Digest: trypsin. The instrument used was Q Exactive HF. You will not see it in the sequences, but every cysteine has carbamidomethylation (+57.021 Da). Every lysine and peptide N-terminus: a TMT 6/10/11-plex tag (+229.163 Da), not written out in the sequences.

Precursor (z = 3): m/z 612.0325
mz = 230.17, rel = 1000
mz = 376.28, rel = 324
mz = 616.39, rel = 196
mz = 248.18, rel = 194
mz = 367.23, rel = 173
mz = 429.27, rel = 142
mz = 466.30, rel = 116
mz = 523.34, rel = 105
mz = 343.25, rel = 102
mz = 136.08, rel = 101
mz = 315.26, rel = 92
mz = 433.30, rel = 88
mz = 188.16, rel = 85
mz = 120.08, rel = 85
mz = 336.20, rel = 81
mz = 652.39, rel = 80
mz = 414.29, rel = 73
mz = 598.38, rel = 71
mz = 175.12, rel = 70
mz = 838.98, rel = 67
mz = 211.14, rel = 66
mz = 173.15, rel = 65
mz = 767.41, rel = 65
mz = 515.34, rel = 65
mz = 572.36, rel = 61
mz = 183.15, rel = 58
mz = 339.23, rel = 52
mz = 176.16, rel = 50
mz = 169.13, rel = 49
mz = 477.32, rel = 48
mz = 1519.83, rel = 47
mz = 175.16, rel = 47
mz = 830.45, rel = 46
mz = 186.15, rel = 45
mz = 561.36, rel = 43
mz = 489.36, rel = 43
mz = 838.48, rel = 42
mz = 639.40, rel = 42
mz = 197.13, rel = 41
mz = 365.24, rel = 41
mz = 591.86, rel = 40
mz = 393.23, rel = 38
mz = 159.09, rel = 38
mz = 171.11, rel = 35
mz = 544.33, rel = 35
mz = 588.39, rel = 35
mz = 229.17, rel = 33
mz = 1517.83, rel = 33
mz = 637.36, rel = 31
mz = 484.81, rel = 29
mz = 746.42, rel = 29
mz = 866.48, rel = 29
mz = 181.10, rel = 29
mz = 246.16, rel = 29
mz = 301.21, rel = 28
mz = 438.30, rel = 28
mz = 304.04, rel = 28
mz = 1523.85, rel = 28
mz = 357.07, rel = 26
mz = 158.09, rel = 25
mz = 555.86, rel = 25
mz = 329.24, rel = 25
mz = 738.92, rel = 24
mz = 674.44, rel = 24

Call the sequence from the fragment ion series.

Precursor record: m/z 612.0325 | charge 3+ | neutral mass 1833.076 Da.

y series, read from the C-terminus, starting from water plus a proton (19.018):
y1 376.28: +357.26 = K(+229.16)
y2 523.34: +147.06 = F
y3 652.39: +129.05 = E
y4 767.41: +115.02 = D
y5 866.48: +99.07 = V
What remains between the final y ion and the whole peptide (MH+)? 967.60 = an unassigned stretch

b series, reading in from the N-terminus, initial value a proton (1.007):
b1 343.25: +342.24 = L/I with the terminal +229.16
b2 414.29: +71.04 = A
b3 515.34: +101.05 = T
b4 616.39: +101.05 = T

Across the two ladders, b 616.39 to the complement of y 866.48: 352.22 = an unassigned stretch

Putting the steps together: LATT[352.22 Da]VDEFK. This is not a full sequence. L is written for L/I.

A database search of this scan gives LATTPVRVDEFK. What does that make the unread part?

352.22 = PVR (calculated 352.222)
The whole peptide comes to 1833.077 Da, against 1833.076 measured.

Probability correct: 99%
Marked peaks: 376.28 [y1] | 523.34 [y2] | 652.39 [y3] | 767.41 [y4] | 866.48 [y5] | 746.42 [y11^2] | 343.25 [b1] | 414.29 [b2] | 515.34 [b3] | 616.39 [b4] | 484.81 [b7^2] | 591.86 [b9^2] | 598.38 [b4-H2O] | 315.26 [a1] | 588.39 [a4] | 120.08 [Imm-F] | 230.17 [whole tag]